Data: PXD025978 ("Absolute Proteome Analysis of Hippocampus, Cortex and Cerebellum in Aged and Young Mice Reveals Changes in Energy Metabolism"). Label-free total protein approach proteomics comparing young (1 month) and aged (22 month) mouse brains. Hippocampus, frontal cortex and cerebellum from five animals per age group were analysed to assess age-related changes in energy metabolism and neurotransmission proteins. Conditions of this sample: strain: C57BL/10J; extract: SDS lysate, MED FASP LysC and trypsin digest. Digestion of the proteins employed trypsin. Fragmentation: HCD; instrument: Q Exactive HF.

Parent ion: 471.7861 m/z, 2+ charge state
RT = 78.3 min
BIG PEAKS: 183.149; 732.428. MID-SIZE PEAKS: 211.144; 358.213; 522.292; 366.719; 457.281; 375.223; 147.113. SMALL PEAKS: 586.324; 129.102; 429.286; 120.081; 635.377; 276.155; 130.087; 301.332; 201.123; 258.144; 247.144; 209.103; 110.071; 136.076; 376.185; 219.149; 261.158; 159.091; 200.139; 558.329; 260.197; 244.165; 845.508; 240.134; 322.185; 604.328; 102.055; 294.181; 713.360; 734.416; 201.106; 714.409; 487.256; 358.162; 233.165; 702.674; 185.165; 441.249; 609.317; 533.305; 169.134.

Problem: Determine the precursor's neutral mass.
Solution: The calculation (m/z − 1.00728) × 2 returns 941.558 Da.

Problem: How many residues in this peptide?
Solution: The peptide is 8 residues long.

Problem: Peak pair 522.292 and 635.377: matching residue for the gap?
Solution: The two peaks differ by 113.085; this matches leucine or isoleucine (L/I), residue mass 113.084.

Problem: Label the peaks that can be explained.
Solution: 102.055 is Imm-E, 120.081 is Imm-F, 129.102 is y1-H2O, 130.087 is y1-NH3, 147.113 is y1, 183.149 is a2, 211.144 is b2, 219.149 is FV-CO internal, 233.165 is LF-CO internal, 247.144 is FV internal, 258.144 is y2-H2O, 261.158 is LF internal, 276.155 is y2, 358.213 is PLF internal, 366.719 is y6++, 375.223 is y3, 376.185 is FVE internal, 457.281 is PLFV internal, 522.292 is y4, 586.324 is PLFVE internal, 635.377 is y5, 732.428 is y6, 845.508 is y7

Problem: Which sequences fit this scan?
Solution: PIPLFVEK
Certainty: 99%

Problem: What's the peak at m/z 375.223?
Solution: The m/z 375.223 peak is y3, meaning the last 3 residues (VEK), charge 1+.

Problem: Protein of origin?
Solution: Rho GTPase-activating protein 5 (Arhgap5, P97393), residues 1274 to 1281.

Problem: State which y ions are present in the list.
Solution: y1, y2, y3, y4, y5, y6 and y7.

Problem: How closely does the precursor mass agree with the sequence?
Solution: From the calculated m/z, 471.7866, an error of -1.0 ppm follows.